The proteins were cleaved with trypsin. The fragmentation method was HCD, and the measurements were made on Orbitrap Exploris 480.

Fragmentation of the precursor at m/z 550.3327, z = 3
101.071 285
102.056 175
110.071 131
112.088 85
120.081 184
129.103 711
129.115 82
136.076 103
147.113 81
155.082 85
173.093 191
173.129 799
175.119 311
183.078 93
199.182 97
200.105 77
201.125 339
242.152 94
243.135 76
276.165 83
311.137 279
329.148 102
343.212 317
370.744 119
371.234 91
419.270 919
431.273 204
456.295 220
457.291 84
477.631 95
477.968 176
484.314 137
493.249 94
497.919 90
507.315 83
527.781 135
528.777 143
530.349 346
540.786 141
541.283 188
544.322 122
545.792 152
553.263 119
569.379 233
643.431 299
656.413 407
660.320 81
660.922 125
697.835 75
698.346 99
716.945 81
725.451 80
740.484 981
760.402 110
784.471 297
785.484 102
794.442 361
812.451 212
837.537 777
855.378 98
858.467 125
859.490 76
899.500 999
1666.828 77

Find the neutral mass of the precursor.
(m/z − 1.00728) × 3 = 1647.976 Da.

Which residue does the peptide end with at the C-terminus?
The residue is arginine (R).

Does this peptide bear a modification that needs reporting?
No, none.

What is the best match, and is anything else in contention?
* EAQLEKLPPLVQKR, probability 99%

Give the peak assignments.
y1	175.12
y3	431.27
y4	530.35
y5	643.43
y6	740.48
y6^2+	370.74
y7	837.54
y7^2+	419.27
y11^2+	660.92
y13^3+	507.32
b3	329.15
b7	812.45
b2-H2O	183.08
b3-H2O	311.14
b5-H2O	553.26
b7-H2O	794.44
a1	102.06
a2	173.09
prec-H2O^3+	544.32
internal AQ	200.11
internal QL	242.15
internal LE	243.14
internal LEKL	484.31
imm. Q	101.07
imm. R-NH3	112.09
imm. R	129.12
Further peaks fit a co-eluting peptide: TVDQSLLPAR (2+), giving b2 201.13, y3 343.21, y4 456.30, y5 569.38, y6 656.41, y7 784.47, y8 899.50